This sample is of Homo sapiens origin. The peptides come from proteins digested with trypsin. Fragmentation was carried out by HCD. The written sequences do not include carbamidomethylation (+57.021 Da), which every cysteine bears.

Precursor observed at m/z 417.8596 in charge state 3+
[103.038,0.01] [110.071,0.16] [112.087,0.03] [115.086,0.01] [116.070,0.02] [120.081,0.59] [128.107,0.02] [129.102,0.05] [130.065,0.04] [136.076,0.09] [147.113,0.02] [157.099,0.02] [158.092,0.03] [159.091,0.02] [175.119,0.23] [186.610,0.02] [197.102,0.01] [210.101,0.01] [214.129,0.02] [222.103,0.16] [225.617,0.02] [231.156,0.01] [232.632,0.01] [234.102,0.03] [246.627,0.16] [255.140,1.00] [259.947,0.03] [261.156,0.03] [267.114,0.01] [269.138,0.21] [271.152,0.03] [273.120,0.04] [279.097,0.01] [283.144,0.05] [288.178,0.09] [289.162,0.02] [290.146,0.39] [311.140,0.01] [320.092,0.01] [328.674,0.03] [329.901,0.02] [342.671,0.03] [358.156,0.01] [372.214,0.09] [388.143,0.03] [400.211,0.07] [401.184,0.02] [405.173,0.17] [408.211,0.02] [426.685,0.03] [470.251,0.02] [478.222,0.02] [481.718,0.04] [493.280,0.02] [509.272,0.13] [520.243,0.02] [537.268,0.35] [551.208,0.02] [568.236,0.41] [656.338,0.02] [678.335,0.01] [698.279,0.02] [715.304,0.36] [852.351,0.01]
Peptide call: RGWHFYDDR
Confidence: 99%
Also possible: none close
Mods: none
Mass error: -0.9 ppm
Share of listed intensity explained: 65%
Cleavages seen: 7 of 8
From protein: Lymphocyte antigen 75 (LY75, O60449)
Position in protein: 764-772
Protein's organism: Homo sapiens
Measured neutral mass: 1250.557 Da
Stretches of unproven order: R1-G2
Assignments:
* 175.119 = y1+
* 290.146 = y2+
* 405.173 = y3+
* 568.236 = y4+
* 715.304 = y5+
* 358.156 = y5++
* 426.685 = y6++
* 214.129 = b2+
* 400.211 = b3+
* 537.268 = b4+
* 269.138 = b4++
* 342.671 = b5++
* 481.718 = b7++
* 158.092 = y1-NH3+
* 273.120 = y2-NH3+
* 388.143 = y3-NH3+
* 551.208 = y4-NH3+
* 698.279 = y5-NH3+
* 197.102 = b2-NH3+
* 520.243 = b4-NH3+
* 372.214 = a3+
* 509.272 = a4+
* 279.097 = int(YD)
* 283.144 = int(FY-CO)
* 311.140 = int(FY)
* 110.071 = imm. H
* 112.087 = imm. R-NH3
* 120.081 = imm. F
* 136.076 = imm. Y
* 159.091 = imm. W